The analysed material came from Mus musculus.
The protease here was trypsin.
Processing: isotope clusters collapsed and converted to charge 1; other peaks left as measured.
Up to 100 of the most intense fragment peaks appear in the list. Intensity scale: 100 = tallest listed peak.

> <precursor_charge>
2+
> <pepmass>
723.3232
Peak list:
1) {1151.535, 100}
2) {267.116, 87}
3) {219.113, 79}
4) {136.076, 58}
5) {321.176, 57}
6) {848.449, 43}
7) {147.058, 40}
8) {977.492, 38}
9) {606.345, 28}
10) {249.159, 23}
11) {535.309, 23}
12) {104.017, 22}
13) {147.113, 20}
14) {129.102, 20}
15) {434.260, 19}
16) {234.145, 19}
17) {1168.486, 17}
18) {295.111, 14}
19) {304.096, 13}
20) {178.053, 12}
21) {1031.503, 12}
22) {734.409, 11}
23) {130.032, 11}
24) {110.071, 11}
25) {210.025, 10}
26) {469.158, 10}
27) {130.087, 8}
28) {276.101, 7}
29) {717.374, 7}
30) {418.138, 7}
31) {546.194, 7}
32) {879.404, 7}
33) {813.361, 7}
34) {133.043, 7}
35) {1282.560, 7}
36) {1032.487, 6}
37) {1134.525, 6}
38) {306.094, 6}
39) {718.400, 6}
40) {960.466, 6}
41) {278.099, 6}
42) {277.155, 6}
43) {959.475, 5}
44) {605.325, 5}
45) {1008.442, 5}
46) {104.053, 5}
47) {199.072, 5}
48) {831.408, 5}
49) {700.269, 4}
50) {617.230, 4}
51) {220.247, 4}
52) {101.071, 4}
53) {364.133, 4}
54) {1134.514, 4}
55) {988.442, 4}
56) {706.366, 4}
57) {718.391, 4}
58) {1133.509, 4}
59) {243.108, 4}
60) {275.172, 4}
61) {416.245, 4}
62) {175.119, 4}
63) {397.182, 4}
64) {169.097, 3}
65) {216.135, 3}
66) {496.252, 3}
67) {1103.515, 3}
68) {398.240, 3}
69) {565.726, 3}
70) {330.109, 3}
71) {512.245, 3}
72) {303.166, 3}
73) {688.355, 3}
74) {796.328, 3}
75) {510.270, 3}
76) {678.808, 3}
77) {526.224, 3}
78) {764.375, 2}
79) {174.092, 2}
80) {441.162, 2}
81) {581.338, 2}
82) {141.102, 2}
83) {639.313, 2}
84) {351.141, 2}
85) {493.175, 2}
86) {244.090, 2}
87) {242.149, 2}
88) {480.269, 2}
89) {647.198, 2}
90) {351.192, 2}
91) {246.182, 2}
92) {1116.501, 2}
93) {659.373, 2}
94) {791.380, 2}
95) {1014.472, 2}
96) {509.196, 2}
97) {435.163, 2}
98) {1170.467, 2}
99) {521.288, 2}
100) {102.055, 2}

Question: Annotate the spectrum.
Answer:
m/z 147.113: y1
m/z 234.145: y2
m/z 321.176: y3
m/z 434.260: y4
m/z 535.309: y5
m/z 606.345: y6
m/z 734.409: y7
m/z 848.449: y8
m/z 977.492: y9
m/z 1151.535: y10
m/z 295.111: b2
m/z 469.158: b3
m/z 129.102: y1-H2O
m/z 130.087: y1-NH3
m/z 216.135: y2-H2O
m/z 303.166: y3-H2O
m/z 717.374: y7-NH3
m/z 959.475: y9-H2O
m/z 960.466: y9-NH3
m/z 1134.514: y10-NH3
m/z 267.116: a2
m/z 441.162: a3
m/z 243.108: int NQ
m/z 244.090: int EN
m/z 276.101: int C(pam)E-CO
m/z 278.099: int MC(pam)-CO
m/z 304.096: int C(pam)E
m/z 306.094: int MC(pam)
m/z 418.138: int C(pam)EN
m/z 546.194: int C(pam)ENQ
m/z 101.071: immonium Q
m/z 102.055: immonium E
m/z 104.053: immonium M
m/z 136.076: immonium Y

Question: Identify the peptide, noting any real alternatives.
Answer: YMC(pam)ENQATISSK
Posterior probability: 90%

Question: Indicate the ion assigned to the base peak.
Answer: The peak at m/z 1151.535 is the ion y10, which here means the last 10 residues (CENQATISSK), charge 1+.

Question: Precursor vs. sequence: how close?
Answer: The theoretical value, m/z 723.3236, yields a relative error of -0.6 ppm.

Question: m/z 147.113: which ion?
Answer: Identity of m/z 147.113: y1 - the last residue (K), charge 1+.

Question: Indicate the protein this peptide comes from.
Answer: Albumin (Alb, P07724), residues 287 to 298.